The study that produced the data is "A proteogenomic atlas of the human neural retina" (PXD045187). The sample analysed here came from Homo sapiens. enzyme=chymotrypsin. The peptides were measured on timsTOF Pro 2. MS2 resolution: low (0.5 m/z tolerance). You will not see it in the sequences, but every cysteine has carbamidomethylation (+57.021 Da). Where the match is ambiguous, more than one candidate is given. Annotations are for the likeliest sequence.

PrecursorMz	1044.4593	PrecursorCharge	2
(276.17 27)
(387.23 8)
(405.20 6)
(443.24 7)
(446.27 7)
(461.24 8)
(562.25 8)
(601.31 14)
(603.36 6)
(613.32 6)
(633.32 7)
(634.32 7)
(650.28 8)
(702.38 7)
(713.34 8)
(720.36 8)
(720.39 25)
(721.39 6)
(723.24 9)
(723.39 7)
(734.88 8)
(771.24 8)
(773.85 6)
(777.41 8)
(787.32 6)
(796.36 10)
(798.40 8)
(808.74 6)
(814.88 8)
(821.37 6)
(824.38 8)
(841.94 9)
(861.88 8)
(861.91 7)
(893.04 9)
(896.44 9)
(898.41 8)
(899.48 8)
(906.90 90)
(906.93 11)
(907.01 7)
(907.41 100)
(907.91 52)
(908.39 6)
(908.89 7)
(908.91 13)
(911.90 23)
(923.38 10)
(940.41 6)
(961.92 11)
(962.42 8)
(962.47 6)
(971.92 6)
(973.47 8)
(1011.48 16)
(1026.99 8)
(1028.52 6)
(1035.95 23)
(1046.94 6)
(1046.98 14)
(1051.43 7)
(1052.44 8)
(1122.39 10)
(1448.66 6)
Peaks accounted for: {"y16++": 906.90, "b2": 276.17, "b6": 720.39, "b17++ or y17-H2O++": 961.92, "b14++": 796.36, "b7": 777.41, "y14++": 814.88, "b6-H2O": 702.38, "y9": 1051.43, "b4-NH3": 443.24, "b6 13C": 721.39}
Suggested sequence: FQPSFLGMESCGIHETTF
Estimated confidence: confident
Mods: only the fixed ones
Molecular formula: C93H134N22O29S2
Calculated mass: 2086.9128 Da
Matched intensity: 26%
Bond coverage: 6 of 17
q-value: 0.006
Order not fixed by the main ion series: F1-Q2, P3-S4, F5-L6, M8-E9, S10-H14, E15-F18